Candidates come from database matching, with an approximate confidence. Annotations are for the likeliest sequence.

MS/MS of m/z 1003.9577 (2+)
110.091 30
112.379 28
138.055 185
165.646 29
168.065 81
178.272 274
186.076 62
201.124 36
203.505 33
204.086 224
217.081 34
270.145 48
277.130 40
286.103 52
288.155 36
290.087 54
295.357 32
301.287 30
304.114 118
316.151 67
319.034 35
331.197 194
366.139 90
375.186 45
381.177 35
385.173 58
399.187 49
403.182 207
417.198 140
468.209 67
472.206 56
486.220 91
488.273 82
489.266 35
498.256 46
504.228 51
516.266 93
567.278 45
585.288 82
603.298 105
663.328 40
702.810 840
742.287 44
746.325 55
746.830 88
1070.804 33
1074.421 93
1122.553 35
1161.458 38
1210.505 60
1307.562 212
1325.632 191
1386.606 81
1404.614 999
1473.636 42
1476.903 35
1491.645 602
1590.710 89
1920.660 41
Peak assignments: 331.197 y3 +PSK; 489.266 y5 +SA; 663.328 y7 +SS; 1210.505 y12; 1307.562 y13 +P; 1404.614 y14 +P; 702.810 y14++; 1491.645 y15 +S; 746.325 y15++; 1590.710 y16 +V; 201.124 b2 +IS; 288.155 b3 +S; 417.198 b4 +E; 516.266 b5 +V; 603.298 b6 +S; 1386.606 y14-H2O; 1473.636 y15-H2O; 270.145 b3-H2O; 399.187 b4-H2O; 498.256 b5-H2O; 585.288 b6-H2O; 488.273 a5; 217.081 int(SE); 286.103 int(SSE-H2O); 304.114 int(SSE); 316.151 int(SEV); 403.182 int(SSEV); 746.830 y15++ M+1
Peptide: ISSEVSPPSDETDSSSAPSK
Certainty: 0.99
Calculated monoisotopic mass: 2005.8964 Da
Explained intensity: 68%
Backbone bonds with an ion: 10 of 19
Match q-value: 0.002
Cleavage: one end was not made by the enzyme
Order not shown by the fragments: I1-S2, S9-D13, S16-A17, P18-K20

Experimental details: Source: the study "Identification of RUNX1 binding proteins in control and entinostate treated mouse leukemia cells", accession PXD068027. Sampled organism(s): Mus musculus. Recorded for this sample: strain: CM+ leukemia cells (Cbfb+/56M, Mx1-Cre+), mixed C57BL/6;129S background; material: leukemia cells, nuclear lysate; health: acute myeloid leukemia; treatment: vehicle (DMSO); time: 24 h; extract: anti-RUNX1 immunoprecipitation. Digestion: trypsin. How were the spectra acquired? On Orbitrap Fusion Lumos, using HCD.